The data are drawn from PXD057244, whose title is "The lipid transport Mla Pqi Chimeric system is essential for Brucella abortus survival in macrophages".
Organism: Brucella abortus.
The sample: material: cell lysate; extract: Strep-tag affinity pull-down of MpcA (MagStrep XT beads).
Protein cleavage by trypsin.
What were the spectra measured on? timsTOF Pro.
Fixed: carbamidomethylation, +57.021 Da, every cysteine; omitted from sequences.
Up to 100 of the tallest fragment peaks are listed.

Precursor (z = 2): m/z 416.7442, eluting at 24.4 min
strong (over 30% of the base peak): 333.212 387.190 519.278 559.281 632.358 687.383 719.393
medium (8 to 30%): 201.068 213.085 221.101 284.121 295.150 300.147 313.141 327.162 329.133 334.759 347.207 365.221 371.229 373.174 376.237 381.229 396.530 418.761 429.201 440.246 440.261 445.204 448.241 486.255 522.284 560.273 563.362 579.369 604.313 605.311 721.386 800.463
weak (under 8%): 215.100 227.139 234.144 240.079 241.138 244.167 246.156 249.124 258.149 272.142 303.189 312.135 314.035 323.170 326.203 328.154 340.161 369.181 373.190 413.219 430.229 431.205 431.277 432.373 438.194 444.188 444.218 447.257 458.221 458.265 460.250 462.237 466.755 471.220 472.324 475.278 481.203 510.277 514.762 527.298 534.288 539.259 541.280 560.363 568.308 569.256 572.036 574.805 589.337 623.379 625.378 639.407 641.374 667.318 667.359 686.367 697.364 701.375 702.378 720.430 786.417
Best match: LSIADVSK (0.99)
PTMs: none
Chemical formula: C36H65N9O13
Cleavages seen: 7 of 7
Protein's organism: Brucella abortus
Stretches of unproven order: none
Identified fragments: 234.14 is y2+ | 333.21 is y3+ | 373.17 is int ADVS | 430.23 is y4-H2O+ | 448.24 is y4+ | 519.28 is y5+ | 632.36 is y6+ | 686.37 is b7+ | 701.38 is y7-H2O+ | 702.38 is y7-NH3+ | 719.39 is y7+